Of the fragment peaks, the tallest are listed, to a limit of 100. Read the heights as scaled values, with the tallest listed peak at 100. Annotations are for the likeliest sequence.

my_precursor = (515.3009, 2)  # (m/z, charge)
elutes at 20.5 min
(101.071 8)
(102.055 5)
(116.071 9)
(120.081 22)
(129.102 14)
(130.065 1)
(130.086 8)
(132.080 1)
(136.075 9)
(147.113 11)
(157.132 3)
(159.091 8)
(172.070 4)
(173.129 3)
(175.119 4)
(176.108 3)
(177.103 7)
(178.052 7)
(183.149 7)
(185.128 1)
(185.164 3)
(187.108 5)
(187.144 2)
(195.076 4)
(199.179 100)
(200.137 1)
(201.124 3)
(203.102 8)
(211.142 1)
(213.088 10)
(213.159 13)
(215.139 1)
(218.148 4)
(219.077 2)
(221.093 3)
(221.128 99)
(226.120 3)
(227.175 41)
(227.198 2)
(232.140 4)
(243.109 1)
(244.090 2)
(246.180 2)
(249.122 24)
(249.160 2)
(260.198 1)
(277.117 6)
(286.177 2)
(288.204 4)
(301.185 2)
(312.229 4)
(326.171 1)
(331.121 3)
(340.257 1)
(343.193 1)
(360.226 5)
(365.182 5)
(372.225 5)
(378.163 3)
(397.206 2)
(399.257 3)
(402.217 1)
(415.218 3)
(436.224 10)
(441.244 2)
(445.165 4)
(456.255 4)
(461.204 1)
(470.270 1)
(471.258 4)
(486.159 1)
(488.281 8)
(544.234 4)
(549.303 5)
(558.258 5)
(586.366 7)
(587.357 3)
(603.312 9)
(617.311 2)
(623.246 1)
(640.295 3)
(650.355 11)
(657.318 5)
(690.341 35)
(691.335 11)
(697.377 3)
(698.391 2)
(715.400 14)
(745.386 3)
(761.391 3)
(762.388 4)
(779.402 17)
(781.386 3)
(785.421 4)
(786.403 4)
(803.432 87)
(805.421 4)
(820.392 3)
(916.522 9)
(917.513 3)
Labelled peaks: imm. Q (101.071), y1-H2O (129.102), y1-NH3 (130.086), y1 (147.113), a2 (199.179), b2 (227.175), y2 (246.180), b3 (340.257), y3-NH3 (343.193), y3 (360.226), y7^2 (402.217), SDQN internal (445.165), y4-H2O (470.270), y4-NH3 (471.258), y4 (488.281), y5 (603.312), y6 (690.341), y7-H2O (785.421), y7-NH3 (786.403), y7 (803.432), y8 (916.522)
Candidates, best first:
1) IILSDQNVK [0.99]
Modified residues: none | Elemental formula: C45H80N12O15 | Calculated mass: 1028.5866 Da | Error: +0.6 ppm | Explained intensity: 43% | Bond coverage: 8 of 8 | Protein match: Succinate--CoA ligase [ADP-forming] subunit beta (sucC, P80886) | Location: 304-312 | Protein's organism: Bacillus subtilis | Observed mass: 1028.587 Da | Order not fixed by the main ion series: none
Further peaks fit a co-eluting peptide: TFETIAM[Oxidation]AK (2+), giving y2 (218.148), b2 (249.122), y3 (365.182), b3 (378.163), y4 (436.224), y5 (549.303), y6 (650.355), y7 (779.402)

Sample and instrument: The sample comes from Bacillus subtilis. The proteins underwent trypsin digestion. The mass spectrometer used for acquisition was Q Exactive.